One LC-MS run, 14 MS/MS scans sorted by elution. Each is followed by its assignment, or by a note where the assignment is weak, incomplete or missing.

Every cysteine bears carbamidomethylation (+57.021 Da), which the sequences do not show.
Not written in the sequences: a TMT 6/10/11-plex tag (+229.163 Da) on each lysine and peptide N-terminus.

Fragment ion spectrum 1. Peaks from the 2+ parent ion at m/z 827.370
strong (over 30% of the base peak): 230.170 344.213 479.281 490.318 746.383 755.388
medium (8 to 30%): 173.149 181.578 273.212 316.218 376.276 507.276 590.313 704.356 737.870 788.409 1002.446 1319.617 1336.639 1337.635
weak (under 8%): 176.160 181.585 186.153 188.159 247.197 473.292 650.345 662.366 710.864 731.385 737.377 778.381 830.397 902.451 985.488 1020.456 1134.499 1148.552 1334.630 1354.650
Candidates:
#1 NYM[Oxidation]NGS[Phospho]GDNK - high
Elemental formula: C59[13C]8H107N16[15N]2O26PS
Calculated monoisotopic mass: 1652.7271 Da
Intensity explained: 57%
Cleavages seen: 5 of 9
Peak assignments: y1 376.276, y2 490.318, y4 662.366, b1 344.213, b2 507.276, y2-NH3 473.292, y5-H3PO4 731.385, y6-H3PO4 788.409, y7-H3PO4 902.451, b3-CH4SO 590.313, b4-CH4SO 704.356, a1 316.218, a2 479.281, precursor-H3PO4 2+ 778.381, intact tag 230.170

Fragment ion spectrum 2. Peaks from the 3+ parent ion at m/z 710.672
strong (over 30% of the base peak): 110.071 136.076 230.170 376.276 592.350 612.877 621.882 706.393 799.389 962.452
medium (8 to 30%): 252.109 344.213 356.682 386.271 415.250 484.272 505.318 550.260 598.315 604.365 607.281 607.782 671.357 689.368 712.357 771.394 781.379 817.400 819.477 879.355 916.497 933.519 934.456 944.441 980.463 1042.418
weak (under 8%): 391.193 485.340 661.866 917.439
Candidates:
#1 NAS[Phospho]NNSYHNINSEK - high
Elemental formula: C80[13C]8H139N24[15N]2O33P
Calculated monoisotopic mass: 2128.9945 Da
Intensity explained: 71%
Cleavages seen: 8 of 13
Peak assignments: y1 376.276, y2 505.318, y3 592.350, y4 706.393, y5 819.477, y6 933.519, b1 344.213, b2 415.250, y4-NH3 689.368, y6-NH3 916.497, b3-H3PO4 484.272, b4-H3PO4 598.315, b5-H3PO4 712.357, b6-H3PO4 799.389, b6-H2O 879.355, b7-H3PO4 962.452, b7-H2O 1042.418, b8-H3PO4 2+ 550.260, b9-H3PO4 2+ 607.281, int. HN 252.109, imm H 110.071, imm Y 136.076, intact tag 230.170, b9-H3PO4 2+ 13C 607.782

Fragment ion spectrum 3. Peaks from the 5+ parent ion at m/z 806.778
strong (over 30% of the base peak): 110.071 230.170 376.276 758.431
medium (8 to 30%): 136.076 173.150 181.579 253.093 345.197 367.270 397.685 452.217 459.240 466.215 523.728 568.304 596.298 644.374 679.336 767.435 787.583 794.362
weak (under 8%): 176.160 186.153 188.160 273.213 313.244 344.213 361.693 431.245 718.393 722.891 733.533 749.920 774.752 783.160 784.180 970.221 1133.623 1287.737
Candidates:
#1 DNHT[Phospho]DHDYDDNNNVKDEYPNNNDKK - fairly high
Elemental formula: C155[13C]16H258N43[15N]4O63P
Calculated monoisotopic mass: 4028.8585 Da
Intensity explained: 65%
Cleavages seen: 6 of 24
Peak assignments: y1 376.276, y2 733.533, y2 2+ 367.270, y7 1287.737, y7 2+ 644.374, b1 345.197, b2 459.240, b3 596.298, b4-H3PO4 679.336, b5-H3PO4 794.362, b5-H3PO4 2+ 397.685, b6-H3PO4 2+ 466.215, b7-H3PO4 2+ 523.728, a2 431.245, a3 568.304, int. DH 253.093, imm H 110.071, imm Y 136.076, intact tag 230.170

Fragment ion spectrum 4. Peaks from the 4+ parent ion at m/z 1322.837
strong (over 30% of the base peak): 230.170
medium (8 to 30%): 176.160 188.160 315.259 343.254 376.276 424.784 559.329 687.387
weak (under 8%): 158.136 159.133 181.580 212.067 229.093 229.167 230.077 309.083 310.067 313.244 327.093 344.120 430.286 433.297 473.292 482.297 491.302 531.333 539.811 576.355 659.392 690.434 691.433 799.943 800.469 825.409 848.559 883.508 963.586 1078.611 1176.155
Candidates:
#1 LSEQLT[Phospho]KENDNNNNDNNDNNNNDNNNDNNNNDDDKDK - fairly high
Elemental formula: C192[13C]16H328N63[15N]4O92P
Calculated monoisotopic mass: 5287.3203 Da
Intensity explained: 76%
Cleavages seen: 11 of 36
Peak assignments: y1 376.276, y2 491.302, y3 848.559, y3 2+ 424.784, y4 963.586, y4 2+ 482.297, y5 1078.611, y5 2+ 539.811, y10 2+ 825.409, b1 343.254, b2 430.286, b3 559.329, b4 687.387, b5 800.469, y2-H2O 473.292, b6-H3PO4 883.508, b10-H3PO4 2+ 799.943, a1 315.259, a3 531.333, a4 659.392, int. NN 229.093, int. ND 230.077, int. NDN 344.120, intact tag 230.170

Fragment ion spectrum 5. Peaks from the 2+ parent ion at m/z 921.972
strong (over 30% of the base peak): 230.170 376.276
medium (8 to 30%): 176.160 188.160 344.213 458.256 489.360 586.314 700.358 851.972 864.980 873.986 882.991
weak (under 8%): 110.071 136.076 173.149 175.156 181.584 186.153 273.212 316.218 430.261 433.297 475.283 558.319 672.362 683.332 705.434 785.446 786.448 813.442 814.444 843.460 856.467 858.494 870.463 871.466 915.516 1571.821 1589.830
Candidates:
#1 NNQNLGTS[Phospho]SELK - medium
#2 NNQNLGT[Phospho]SSELK - very low
Peak assignments for the leading candidate: y1 376.276, y2 489.360, y4 705.434, b1 344.213, b2 458.256, b3 586.314, b4 700.358, b5 813.442, b6 870.463, b4-NH3 683.332, a1 316.218, a2 430.261, a3 558.319, a4 672.362, a5 785.446, intact tag 230.170

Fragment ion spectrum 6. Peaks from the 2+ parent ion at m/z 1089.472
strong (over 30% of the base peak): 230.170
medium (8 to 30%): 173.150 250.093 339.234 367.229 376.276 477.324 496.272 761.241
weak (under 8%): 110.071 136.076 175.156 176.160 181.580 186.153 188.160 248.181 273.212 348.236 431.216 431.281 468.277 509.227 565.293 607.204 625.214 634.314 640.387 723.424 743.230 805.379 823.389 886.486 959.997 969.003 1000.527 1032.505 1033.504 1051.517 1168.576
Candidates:
#1 HES[Phospho]SGNLNY[Phospho]M[Oxidation]YTK - low
#2 HESS[Phospho]GNLNY[Phospho]M[Oxidation]YTK - very low
#3 HES[Phospho]S[Phospho]GNLNYM[Oxidation]YTK - very low
Peak assignments for the leading candidate: y1 376.276, y2 477.324, y3 640.387, b1 367.229, b2 496.272, y4-CH4SO 723.424, b3-H3PO4 565.293, b6-H3PO4 823.389, a1 339.234, a2 468.277, imm H 110.071, imm Y 136.076, intact tag 230.170

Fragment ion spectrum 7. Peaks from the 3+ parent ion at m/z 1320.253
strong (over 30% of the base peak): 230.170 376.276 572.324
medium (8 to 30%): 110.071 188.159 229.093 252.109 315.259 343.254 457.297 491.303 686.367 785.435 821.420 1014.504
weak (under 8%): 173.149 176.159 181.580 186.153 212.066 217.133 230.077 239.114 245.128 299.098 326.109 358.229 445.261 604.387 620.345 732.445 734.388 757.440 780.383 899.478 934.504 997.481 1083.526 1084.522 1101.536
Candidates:
#1 INDNVNDSVS[Phospho]SSMNNNTHNSLDDNNISNEDK - very low
#2 INDNVNDSVSSSMNNNTHNS[Phospho]LDDNNISNEDK - very low
#3 INDNVNDSVSSS[Phospho]MNNNTHNSLDDNNISNEDK - very low
#4 INDNVNDSVSS[Phospho]SMNNNTHNSLDDNNISNEDK - very low
Peak assignments for the leading candidate: y1 376.276, y2 491.303, y3 620.345, y4 734.388, y5 821.420, y6 934.504, b1 343.254, b2 457.297, b3 572.324, b4 686.367, b5 785.435, b6 899.478, b7 1014.504, b8 1101.536, b7-NH3 997.481, b8-H2O 1083.526, a1 315.259, a5 757.440, int. NN 229.093, int. ND 230.077, int. TH 239.114, int. HN 252.109, imm H 110.071, intact tag 230.170, b8-H2O 13C 1084.522

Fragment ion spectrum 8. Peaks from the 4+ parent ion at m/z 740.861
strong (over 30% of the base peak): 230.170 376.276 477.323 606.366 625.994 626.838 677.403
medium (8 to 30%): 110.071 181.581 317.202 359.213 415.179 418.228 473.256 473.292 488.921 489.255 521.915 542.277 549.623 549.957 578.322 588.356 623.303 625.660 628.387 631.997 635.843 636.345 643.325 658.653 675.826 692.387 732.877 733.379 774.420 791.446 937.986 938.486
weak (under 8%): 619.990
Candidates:
#1 ENS[Phospho]THKDPDLS[Phospho]LDVNAETK - medium
#2 ENST[Phospho]HKDPDLS[Phospho]LDVNAETK - very low
Peak assignments for the leading candidate: y1 376.276, y2 477.323, y3 606.366, y4 677.403, y5 791.446, b1 359.213, b2 473.256, b7 2+ 675.826, y3-H2O 588.356, y5-NH3 774.420, b3-H3PO4 542.277, b7-H3PO4 2+ 626.838, b9-H3PO4 2+ 732.877, int. KD 473.292, imm H 110.071, intact tag 230.170, b9-H3PO4 2+ 13C 733.379

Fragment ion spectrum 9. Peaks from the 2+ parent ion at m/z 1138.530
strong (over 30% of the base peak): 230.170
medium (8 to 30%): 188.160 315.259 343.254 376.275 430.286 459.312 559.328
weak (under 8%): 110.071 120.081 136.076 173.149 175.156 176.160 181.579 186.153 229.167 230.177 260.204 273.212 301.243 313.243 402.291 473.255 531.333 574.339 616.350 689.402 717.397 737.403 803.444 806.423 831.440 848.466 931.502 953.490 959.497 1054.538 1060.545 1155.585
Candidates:
#1 ISEGTNQTTFS[Phospho]YDM[Oxidation]K - very low
#2 ISEGTNQTTFSY[Phospho]DM[Oxidation]K - very low
#3 ISEGTNQTT[Phospho]FSYDM[Oxidation]K - very low
Peak assignments for the leading candidate: y1 376.275, b1 343.254, b2 430.286, b3 559.328, b4 616.350, b5 717.397, b6 831.440, b7 959.497, b8 1060.545, y2-CH4SO 459.312, y3-CH4SO 574.339, y4-CH4SO 737.403, a1 315.259, a2 402.291, a3 531.333, a5 689.402, a6 803.444, a7 931.502, imm F 120.081, imm Y 136.076, intact tag 230.170

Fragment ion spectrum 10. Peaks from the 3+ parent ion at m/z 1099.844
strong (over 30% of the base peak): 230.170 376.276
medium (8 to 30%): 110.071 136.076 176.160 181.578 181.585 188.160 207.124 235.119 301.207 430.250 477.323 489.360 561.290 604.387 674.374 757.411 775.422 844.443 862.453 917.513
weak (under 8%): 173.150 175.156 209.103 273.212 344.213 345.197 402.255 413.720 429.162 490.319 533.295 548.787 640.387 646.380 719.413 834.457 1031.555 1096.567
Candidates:
#1 AEMLTSPHATDNSESES[Phospho]GLNPTDDIK - very low
#2 AEMLTSPHATDNSES[Phospho]ESGLNPTDDIK - very low
#3 AEMLTSPHATDNS[Phospho]ESESGLNPTDDIK - very low
#4 AEMLTSPHAT[Phospho]DNSESESGLNPTDDIK - very low
Peak assignments for the leading candidate: y1 376.276, y2 489.360, y3 604.387, y4 719.413, y6 917.513, y7 1031.555, b1 301.207, b2 430.250, b3 561.290, b4 674.374, b5 775.422, b6 862.453, b8 1096.567, b8 2+ 548.787, b5-H2O 757.411, b6-H2O 844.443, a1 273.212, a2 402.255, a3 533.295, a4 646.380, a6 834.457, int. PH-CO 207.124, int. HA 209.103, int. PH 235.119, int. PTDD 429.162, imm H 110.071, intact tag 230.170

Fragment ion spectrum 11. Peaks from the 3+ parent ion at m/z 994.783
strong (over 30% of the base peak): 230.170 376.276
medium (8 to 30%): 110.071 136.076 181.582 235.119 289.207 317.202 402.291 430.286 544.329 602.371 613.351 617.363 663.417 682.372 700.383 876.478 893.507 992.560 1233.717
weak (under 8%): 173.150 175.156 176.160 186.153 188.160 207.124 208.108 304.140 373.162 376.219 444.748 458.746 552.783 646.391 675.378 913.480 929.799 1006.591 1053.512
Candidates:
#1 SINSS[Phospho]PHY[Phospho]EDDDNLITEMRK - low
#2 SINS[Phospho]SPHY[Phospho]EDDDNLITEMRK - very low
Peak assignments for the leading candidate: y1 376.276, y3 663.417, y5 893.507, y6 1006.591, y8 1233.717, y8 2+ 617.363, b1 317.202, b2 430.286, b3 544.329, y3-NH3 646.391, y5-NH3 876.478, b4-H2O 613.351, b5-H3PO4 700.383, a1 289.207, a2 402.291, int. PH-CO 207.124, int. PH 235.119, imm H 110.071, imm Y 136.076, intact tag 230.170

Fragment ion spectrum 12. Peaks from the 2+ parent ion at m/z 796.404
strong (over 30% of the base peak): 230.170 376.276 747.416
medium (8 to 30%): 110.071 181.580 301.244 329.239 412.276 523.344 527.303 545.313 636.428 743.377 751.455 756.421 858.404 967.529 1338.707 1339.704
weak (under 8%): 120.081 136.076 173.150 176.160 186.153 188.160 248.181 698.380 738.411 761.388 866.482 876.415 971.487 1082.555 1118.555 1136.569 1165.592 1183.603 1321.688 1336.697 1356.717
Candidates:
#1 VT[Phospho]DTDDLFK - high
Elemental formula: C62[13C]8H113N12[15N]2O25P
Calculated monoisotopic mass: 1590.7948 Da
Intensity explained: 70%
Cleavages seen: 8 of 8
Peak assignments: y1 376.276, y2 523.344, y3 636.428, y4 751.455, y5 866.482, y6 967.529, y7 1082.555, b1 329.239, y8-H3PO4 1165.592, b2-H3PO4 412.276, b3-H3PO4 527.303, b5-H3PO4 743.377, b6-H3PO4 858.404, b7-H3PO4 971.487, b8-H3PO4 1118.555, a1 301.244, precursor-H3PO4 2+ 747.416, imm F 120.081, intact tag 230.170

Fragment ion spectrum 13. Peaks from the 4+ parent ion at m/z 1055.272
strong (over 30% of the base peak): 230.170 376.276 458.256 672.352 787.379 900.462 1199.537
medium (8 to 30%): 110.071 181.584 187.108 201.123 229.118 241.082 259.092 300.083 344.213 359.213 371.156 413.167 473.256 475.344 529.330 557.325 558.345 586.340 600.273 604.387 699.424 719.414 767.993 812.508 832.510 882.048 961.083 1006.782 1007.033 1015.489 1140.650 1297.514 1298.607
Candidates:
#1 ENIILHEIDKS[Phospho]S[Phospho]ENQEVEEDQEEEKK - low
Peak assignments: y1 376.276, b1 359.213, b2 473.256, b3 586.340, b4 699.424, b5 812.508, a3 558.345, imm H 110.071, intact tag 230.170

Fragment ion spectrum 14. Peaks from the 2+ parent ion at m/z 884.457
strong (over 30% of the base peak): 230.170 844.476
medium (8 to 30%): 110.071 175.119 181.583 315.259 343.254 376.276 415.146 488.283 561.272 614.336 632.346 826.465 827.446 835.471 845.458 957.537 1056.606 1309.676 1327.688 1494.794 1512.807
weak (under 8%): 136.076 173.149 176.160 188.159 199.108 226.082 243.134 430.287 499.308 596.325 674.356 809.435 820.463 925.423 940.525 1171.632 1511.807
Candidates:
#1 LSS[Phospho]DVNILELAER - high
Elemental formula: C70[13C]4H128N18[15N]O28P
Calculated monoisotopic mass: 1766.9018 Da
Intensity explained: 58%
Cleavages seen: 8 of 12
Peak assignments: y1 175.119, y4 488.283, y8 957.537, y9 1056.606, y10 1171.632, b1 343.254, b2 430.287, b6 925.423, y7-NH3 826.465, y12-H3PO4 1327.688, b3-H3PO4 499.308, b4-H3PO4 614.336, b6-H3PO4 827.446, b7-H3PO4 940.525, a1 315.259, precursor-H3PO4 2+ 835.471, intact tag 230.170

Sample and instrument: The origin of the sample is Plasmodium falciparum 3D7. Sample conditions: strain: 3D7 DiCre PP7-HA:loxP; material: schizonts (saponin-lysed parasite pellet); medium: RPMI 1640 with Albumax II in human erythrocytes; extract: SMOAC phosphopeptide enrichment, basic reversed-phase fractionation; tmt channels: vehicle (DMSO) vs rapamycin-induced PP7 disruption, 5 each; fraction: fraction 4. Cleaved with trypsin. Acquisition: HCD on Orbitrap Eclipse.